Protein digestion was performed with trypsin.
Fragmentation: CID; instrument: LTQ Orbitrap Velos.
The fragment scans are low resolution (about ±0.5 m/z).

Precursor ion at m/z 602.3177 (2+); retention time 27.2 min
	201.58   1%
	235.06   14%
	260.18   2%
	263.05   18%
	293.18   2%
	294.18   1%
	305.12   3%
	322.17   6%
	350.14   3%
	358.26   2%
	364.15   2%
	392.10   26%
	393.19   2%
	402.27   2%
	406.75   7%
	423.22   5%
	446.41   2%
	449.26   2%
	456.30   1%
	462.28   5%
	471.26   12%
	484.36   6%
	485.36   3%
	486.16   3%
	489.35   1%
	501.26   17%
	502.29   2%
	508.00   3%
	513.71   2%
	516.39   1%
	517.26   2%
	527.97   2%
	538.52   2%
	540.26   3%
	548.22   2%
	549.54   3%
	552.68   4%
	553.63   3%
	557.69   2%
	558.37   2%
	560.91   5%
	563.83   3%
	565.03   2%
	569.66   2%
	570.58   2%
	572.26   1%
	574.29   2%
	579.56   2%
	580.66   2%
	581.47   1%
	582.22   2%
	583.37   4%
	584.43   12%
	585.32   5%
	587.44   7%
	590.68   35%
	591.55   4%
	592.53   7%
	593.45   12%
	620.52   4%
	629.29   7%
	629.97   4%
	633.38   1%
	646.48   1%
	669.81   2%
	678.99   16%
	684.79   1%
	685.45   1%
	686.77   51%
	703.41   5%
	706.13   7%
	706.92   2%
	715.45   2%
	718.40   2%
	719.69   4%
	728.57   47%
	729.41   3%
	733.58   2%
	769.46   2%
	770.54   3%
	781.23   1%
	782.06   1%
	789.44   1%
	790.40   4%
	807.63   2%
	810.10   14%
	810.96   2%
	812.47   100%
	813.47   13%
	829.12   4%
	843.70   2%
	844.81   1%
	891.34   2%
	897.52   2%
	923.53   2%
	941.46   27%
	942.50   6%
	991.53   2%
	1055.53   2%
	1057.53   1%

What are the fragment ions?
ion	m/z
y4	501.26
y6	715.45
y7	812.47
y8	941.46
b2	263.05
b3	392.10
b6	703.41
a2	235.06
b4-H2O or y8^2	471.26
b5-H2O or y5-H2O	584.43
p-H2O^2	593.45
b3 isotope	393.19
y4 isotope	502.29
y7 isotope	813.47
y8 isotope	942.50

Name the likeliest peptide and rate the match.
VYEPITPQEK
Est. probability: 0.98
Runners-up: -

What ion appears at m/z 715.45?
You are looking at y6 at m/z 715.45, which corresponds to the last 6 residues (ITPQEK), charge 1+.

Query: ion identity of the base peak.
mz=812.47; ion=y7; description=the last 7 residues (PITPQEK), charge 1+